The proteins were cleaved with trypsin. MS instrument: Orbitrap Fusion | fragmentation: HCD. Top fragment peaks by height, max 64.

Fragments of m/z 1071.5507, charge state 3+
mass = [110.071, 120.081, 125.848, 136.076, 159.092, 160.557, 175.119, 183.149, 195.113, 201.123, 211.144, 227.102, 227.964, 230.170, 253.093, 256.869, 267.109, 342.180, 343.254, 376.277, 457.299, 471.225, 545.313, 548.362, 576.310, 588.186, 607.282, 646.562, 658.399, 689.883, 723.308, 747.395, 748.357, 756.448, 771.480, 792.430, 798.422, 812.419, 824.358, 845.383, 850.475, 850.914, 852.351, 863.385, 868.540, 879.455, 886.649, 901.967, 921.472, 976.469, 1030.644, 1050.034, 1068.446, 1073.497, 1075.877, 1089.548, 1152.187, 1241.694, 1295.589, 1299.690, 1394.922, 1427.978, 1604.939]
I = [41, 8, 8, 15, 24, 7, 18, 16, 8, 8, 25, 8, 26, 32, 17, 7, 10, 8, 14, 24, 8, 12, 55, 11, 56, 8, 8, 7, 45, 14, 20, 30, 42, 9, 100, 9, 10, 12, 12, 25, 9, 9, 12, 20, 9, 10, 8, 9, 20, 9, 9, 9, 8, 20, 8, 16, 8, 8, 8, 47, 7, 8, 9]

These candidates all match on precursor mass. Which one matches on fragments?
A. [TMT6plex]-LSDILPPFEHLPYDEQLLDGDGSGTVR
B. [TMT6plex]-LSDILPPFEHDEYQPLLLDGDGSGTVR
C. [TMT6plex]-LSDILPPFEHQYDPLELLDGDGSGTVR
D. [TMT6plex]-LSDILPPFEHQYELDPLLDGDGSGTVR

Answer: B
b and y ions with a match: 13 for A, 15 for B, 13 for C and 13 for D.

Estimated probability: 99%
Fragment ions: 110.071 (H immonium) | 120.081 (F immonium) | 136.076 (Y immonium) | 175.119 (y1) | 183.149 (internal-LP-CO) | 195.113 (internal-PP) | 201.123 (internal-TV) | 211.144 (internal-LP) | 230.170 (intact tag) | 253.093 (internal-HD) | 267.109 (internal-EH) | 342.180 (internal-PPF) | 343.254 (b1) | 471.225 (internal-PPFE) | 545.313 (b3) | 576.310 (y6) | 658.399 (b4) | 689.883 (b10 2+) | 723.308 (internal-PPFEHD) | 747.395 (b11 2+) | 748.357 (y8) | 771.480 (b5) | 863.385 (y9) | 868.540 (b6) | 976.469 (y10) | 1089.548 (y11) | 1241.694 (b9) | 1299.690 (y13)